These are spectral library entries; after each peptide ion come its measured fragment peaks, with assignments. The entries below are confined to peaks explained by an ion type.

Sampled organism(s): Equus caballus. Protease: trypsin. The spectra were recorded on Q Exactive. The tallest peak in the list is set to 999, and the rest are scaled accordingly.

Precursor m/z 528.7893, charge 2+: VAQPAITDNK
101.071 [999] (imm(Q))
129.102 [423] (y1-H2O)
130.086 [79] (y1-NH3)
141.102 [123] (int. PA-CO)
143.118 [351] (a2)
147.113 [108] (y1)
169.097 [347] (int. PA)
171.113 [330] (b2)
200.103 [136] (int. AQ)
215.139 [40] (int. IT)
226.119 [104] (int. QP)
244.129 [99] (y2-NH3)
261.156 [355] (y2)
282.181 [138] (int. PAI)
299.171 [79] (b3)
376.183 [104] (y3)
379.706 [36] (y7++)
383.228 [36] (int. PAIT)
434.730 [69] (y8-H2O++)
477.230 [351] (y4)
498.256 [107] (int. PAITD)
590.315 [110] (y5)
661.351 [105] (y6)
741.380 [45] (y7-NH3)
758.404 [444] (y7)
869.437 [50] (y8-NH3)
Conf.: 99%

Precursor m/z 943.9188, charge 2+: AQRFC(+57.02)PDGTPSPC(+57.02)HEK
110.072 [999] (imm(H))
129.102 [220] (y1-H2O)
200.103 [91] (b2)
258.090 [115] (int. C(+57.02)P)
258.145 [100] (y2-H2O)
267.109 [176] (int. HE)
356.203 [109] (b3)
413.214 [369] (y3)
524.190 [130] (int. PC(+57.02)HE)
663.304 [136] (b5)
670.297 [311] (y5)
854.381 [146] (y7)
870.863 [98] (b15++)
875.381 [420] (b7)
934.910 [100] (p-H2O++)
935.410 [128] (p-NH3++)
1005.453 [124] (a9)
1012.448 [153] (y9)
1033.450 [202] (b9)
1189.547 [171] (a11)
1217.544 [239] (b11)
1446.621 [140] (a13)
1474.614 [109] (b13)
Conf.: 99%

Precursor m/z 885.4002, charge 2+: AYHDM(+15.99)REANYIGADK
110.072 [806] (imm(H))
129.102 [667] (y1-H2O)
130.086 [484] (y1-NH3)
136.076 [770] (imm(Y))
147.113 [619] (y1)
207.113 [258] (a2)
244.129 [166] (y2-H2O)
253.092 [191] (int. HD)
262.140 [677] (y2)
333.177 [255] (y3)
354.155 [144] (b3-H2O)
357.177 [108] (int. IGAD)
372.167 [252] (b3)
390.198 [999] (y4)
487.194 [201] (b4)
503.282 [204] (y5)
552.730 [374] (b9++)
634.259 [176] (b10++)
853.397 [290] (p-CH4SO++)
853.900 [344] (p-CH4SO++ iso1)
1040.455 [187] (b9-CH4SO)
1104.450 [104] (b9)
1203.518 [156] (b10-CH4SO)
1204.516 [167] (b10-CH4SO iso1)
1316.602 [161] (b11-CH4SO)
1334.633 [112] (y12-CH4SO)
Conf.: 99%

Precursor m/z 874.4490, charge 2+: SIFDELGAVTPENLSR
120.081 [605] (imm(F))
173.128 [906] (a2)
175.119 [195] (y1)
201.123 [451] (b2)
245.077 [147] (int. DE)
263.103 [359] (int. FD)
392.145 [282] (int. FDE)
715.373 [472] (y6)
816.420 [485] (y7)
915.486 [258] (y8)
986.525 [198] (y9)
1043.547 [999] (y10)
1156.628 [263] (y11)
Conf.: 99%

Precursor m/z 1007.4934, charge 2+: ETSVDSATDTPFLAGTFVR
102.055 [197] (a1)
120.081 [413] (imm(F))
159.113 [565] (int. SV-CO)
175.119 [486] (y1)
187.108 [321] (int. SV)
213.087 [486] (b2-H2O)
231.097 [258] (b2)
245.128 [290] (int. PF)
284.125 [193] (int. SVD-H2O)
300.119 [964] (b3-H2O)
302.134 [292] (int. SVD)
318.129 [390] (b3)
399.187 [312] (b4-H2O)
421.256 [184] (y3)
579.324 [535] (y5)
650.362 [481] (y6)
763.441 [218] (y7)
1108.612 [999] (y10)
1223.641 [563] (y11)
1324.690 [728] (y12)
1395.729 [357] (y13)
1482.756 [484] (y14)
1597.770 [425] (y15)
Conf.: 99%

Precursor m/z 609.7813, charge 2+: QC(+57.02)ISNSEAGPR
101.071 [118] (a1)
129.066 [441] (int. AG)
175.119 [172] (y1)
255.145 [116] (y2-NH3)
271.085 [326] (b2-H2O)
272.070 [601] (b2-NH3)
400.231 [377] (y4)
600.773 [256] (p-H2O++)
616.304 [260] (y6)
730.347 [326] (y7)
817.379 [999] (y8)
930.462 [544] (y9)
Conf.: 99%